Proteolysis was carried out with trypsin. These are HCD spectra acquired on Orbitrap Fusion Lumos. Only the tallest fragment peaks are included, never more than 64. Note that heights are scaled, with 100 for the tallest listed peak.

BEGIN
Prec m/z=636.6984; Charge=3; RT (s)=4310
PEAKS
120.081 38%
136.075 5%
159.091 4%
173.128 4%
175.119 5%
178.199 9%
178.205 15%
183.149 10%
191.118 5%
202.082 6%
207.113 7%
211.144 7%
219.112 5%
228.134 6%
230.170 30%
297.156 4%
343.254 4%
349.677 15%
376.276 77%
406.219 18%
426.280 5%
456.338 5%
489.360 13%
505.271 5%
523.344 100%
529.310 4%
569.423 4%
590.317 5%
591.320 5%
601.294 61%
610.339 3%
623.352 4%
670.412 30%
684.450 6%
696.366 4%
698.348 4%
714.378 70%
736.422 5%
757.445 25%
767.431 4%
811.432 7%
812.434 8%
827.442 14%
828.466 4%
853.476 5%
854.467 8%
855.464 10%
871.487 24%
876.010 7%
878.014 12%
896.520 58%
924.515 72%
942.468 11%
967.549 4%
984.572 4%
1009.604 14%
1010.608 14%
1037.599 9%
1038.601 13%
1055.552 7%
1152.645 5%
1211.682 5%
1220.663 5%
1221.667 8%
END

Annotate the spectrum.
y1 at 376.276, y2 at 523.344, y3 at 670.412, y4 at 757.445, y5 at 871.487, y6 at 984.572, b5 at 601.294, b6 at 714.378, b7 at 811.432, b7++ at 406.219, b8 at 924.515, b9 at 1037.599, y5-H2O at 853.476, y5-NH3 at 854.467, y6-NH3 at 967.549, y11-H2O++ at 767.431, b6-H2O at 696.366, b11-H2O at 1220.663, a2 at 173.128, a8 at 896.520, a9 at 1009.604, LP-CO internal at 183.149, NS internal at 202.082, LP internal at 211.144, IN internal at 228.134, Imm-F at 120.081, cleaved tag at 230.170, a9 isotope at 1010.608

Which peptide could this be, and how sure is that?
SIREDLPIINSFFK[+229.1629]
ID confidence: high